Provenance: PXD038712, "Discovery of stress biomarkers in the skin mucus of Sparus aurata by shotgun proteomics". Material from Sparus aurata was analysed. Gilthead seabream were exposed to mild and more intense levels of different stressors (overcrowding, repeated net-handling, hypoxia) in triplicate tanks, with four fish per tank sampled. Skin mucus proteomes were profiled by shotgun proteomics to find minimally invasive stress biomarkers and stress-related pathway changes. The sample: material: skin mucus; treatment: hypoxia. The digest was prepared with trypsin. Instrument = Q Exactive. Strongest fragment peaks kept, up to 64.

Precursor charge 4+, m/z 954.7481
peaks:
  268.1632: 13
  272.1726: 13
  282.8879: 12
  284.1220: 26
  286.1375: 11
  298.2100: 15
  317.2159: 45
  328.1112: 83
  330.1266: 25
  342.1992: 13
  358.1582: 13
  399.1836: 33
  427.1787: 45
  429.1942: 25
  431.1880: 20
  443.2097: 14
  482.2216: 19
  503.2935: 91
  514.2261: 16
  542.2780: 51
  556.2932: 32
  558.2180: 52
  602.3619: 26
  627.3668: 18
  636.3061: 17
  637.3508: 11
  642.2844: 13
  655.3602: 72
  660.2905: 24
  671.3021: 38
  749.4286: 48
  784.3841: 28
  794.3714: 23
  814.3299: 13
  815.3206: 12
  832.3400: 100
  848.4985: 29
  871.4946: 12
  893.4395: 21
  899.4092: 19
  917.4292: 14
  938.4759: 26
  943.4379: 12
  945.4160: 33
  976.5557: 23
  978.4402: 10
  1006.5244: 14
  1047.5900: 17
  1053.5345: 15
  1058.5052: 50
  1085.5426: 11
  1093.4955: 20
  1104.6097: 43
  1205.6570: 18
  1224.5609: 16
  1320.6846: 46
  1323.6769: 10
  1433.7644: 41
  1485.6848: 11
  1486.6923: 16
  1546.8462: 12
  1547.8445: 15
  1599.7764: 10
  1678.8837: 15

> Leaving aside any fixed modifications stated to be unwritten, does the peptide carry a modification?
Nope.

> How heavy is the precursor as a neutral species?
Using (m/z − 1.00728) × 4, the mass is 3814.963 Da.

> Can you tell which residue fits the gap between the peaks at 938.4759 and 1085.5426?
Taking the difference yields 147.0667, in agreement with phenylalanine (F), residue mass 147.0684.

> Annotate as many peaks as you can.
mz,ion
317.2159,y_3
503.2935,y_4
602.3619,y_5
749.4286,y_6
848.4985,y_7
976.5557,y_8
1047.5900,y_9
1104.6097,y_10
1205.6570,y_11
1320.6846,y_12
1433.7644,y_13
1546.8462,y_14
298.2100,b_3
556.2932,b_5
655.3602,b_6
938.4759,b_9
1085.5426,b_10
1486.6923,b_14
1599.7764,b_15
637.3508,b_6-H2O
627.3668,a_6
284.1220,int. PGE
286.1375,int. GDL
328.1112,int. PDD
330.1266,int. AEE
342.1992,int. DLL
358.1582,int. EEV
427.1787,int. PDDV
429.1942,int. AEEV
431.1880,int. PGEF
443.2097,int. IAEE
558.2180,int. PDDVM
660.2905,int. PGEFTQ
671.3021,int. PDDVMI
1547.8445,y_14 isotope

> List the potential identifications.
LIAEEVPGEFTQGDLLPDDVMILDTGAQVFVWIGK
Reliability: 0.90

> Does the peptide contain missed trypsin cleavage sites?
None.